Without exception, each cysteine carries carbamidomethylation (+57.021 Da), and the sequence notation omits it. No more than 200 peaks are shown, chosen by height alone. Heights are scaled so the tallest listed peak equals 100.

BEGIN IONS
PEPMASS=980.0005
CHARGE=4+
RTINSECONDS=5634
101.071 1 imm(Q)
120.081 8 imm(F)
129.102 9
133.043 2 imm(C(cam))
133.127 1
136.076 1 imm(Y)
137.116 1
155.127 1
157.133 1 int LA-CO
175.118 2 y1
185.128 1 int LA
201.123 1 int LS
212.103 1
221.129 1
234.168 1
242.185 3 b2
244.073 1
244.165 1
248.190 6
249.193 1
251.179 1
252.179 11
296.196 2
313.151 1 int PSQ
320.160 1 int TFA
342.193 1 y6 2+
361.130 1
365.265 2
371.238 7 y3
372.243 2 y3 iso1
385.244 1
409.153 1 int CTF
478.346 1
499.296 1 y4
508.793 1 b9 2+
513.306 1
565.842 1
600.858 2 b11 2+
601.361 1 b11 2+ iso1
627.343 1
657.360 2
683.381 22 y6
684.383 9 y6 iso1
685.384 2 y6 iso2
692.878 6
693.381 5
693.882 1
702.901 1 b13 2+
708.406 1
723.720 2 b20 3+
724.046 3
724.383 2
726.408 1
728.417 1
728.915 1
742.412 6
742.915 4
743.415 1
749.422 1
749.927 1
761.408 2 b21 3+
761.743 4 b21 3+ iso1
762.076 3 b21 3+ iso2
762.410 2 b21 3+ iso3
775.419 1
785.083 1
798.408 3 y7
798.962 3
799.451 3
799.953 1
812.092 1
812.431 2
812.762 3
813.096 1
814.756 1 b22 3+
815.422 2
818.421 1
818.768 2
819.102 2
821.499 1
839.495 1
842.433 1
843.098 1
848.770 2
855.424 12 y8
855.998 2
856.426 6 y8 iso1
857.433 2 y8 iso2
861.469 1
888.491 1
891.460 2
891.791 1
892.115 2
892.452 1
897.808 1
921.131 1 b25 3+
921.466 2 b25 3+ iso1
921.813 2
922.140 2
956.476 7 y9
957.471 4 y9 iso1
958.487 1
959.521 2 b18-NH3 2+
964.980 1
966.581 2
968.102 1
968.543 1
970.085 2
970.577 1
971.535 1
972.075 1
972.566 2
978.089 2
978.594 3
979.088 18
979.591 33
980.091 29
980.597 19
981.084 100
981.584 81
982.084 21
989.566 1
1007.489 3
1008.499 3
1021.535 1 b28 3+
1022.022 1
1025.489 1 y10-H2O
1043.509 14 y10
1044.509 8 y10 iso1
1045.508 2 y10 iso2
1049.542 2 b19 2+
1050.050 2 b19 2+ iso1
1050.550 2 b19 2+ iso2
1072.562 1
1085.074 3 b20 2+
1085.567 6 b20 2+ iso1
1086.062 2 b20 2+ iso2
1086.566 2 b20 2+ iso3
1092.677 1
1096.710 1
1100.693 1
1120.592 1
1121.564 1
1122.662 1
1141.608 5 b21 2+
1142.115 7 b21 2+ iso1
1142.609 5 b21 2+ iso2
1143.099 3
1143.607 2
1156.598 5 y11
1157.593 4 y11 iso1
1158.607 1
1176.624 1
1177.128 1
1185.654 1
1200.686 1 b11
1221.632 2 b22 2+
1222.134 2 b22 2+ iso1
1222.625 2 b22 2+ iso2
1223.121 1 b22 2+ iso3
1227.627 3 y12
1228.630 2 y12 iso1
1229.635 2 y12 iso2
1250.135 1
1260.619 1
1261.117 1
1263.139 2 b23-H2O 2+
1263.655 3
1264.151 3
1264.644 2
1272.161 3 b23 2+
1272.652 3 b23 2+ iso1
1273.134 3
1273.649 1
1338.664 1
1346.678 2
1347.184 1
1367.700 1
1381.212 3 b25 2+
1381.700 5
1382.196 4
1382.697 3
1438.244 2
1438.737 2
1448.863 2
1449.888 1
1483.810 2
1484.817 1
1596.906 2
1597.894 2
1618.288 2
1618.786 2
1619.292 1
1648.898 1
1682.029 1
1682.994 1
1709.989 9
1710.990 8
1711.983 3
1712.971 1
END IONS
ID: LKPEGLHQLLAGFEDKSAYALCTFALSTGDPSQPVR
Chance of being right: 0.90
Next best: -
Modified residues: only the fixed ones
Formula: C175H274N46O54S
Error: -2.6 ppm
Matched intensity: 29%
Backbone bonds with an ion: 19 of 35
Protein match: Inosine triphosphate pyrophosphatase (ITPA, Q9BY32)
Position in protein: 95-130
Taxon: Homo sapiens

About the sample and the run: Origin (species): Homo sapiens. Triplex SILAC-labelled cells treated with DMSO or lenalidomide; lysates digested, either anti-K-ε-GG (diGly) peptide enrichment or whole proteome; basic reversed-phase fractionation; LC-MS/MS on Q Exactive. Experimental condition: extract: whole proteome; method: triplex SILAC (light/medium/heavy), basic reversed-phase fractionation, Q Exactive; silac mix: light lenalidomide 1 uM, medium lenalidomide 10 uM, heavy DMSO; fraction: 09. The proteins had been digested by trypsin. For these spectra the fragmentation method was HCD.